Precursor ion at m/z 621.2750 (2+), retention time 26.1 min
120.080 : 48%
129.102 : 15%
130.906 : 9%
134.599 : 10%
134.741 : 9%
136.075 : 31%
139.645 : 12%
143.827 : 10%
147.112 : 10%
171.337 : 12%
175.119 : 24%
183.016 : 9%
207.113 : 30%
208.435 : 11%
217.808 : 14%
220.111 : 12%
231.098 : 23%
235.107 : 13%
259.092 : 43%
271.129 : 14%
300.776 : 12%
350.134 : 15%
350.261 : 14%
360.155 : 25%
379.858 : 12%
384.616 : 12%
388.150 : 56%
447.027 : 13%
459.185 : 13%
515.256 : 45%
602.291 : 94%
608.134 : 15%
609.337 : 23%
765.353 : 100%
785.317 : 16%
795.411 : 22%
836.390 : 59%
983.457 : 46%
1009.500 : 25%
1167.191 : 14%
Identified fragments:
* 120.080 = imm. F
* 136.075 = imm. Y
* 175.119 = y(1)
* 207.113 = internal AY-CO
* 231.098 = a(2)
* 235.107 = internal AY
* 259.092 = b(2)
* 388.150 = b(3)-H2O
* 459.185 = b(4)-H2O
* 515.256 = y(4)
* 602.291 = y(5)
* 765.353 = y(6)
* 836.390 = y(7)
* 983.457 = y(8)
Best candidate: EEFAYSPQDR - 99%
Modified residues: none | Chemical formula: C54H76N14O20 | Theoretical neutral mass: 1240.5360 Da | Precursor error: -0.5 ppm | Matched intensity: 63% | Cleavages seen: 6 of 9 | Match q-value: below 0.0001 | Neutral mass: 1240.535 Da | Residues whose order the peaks leave open: P7-D9

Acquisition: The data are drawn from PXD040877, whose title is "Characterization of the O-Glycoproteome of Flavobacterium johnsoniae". This sample is of Flavobacterium johnsoniae UW101 origin. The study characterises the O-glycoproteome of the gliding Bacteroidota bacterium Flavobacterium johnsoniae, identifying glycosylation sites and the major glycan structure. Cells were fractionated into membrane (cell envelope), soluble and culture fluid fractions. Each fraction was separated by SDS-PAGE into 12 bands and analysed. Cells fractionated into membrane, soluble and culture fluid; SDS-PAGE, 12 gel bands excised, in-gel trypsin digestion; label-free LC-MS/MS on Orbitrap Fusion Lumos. Conditions of this sample: strain: UW101; extract: SDS-PAGE gel bands, trypsin digest. The protease here was trypsin. Analysis was carried out on Orbitrap Fusion Lumos.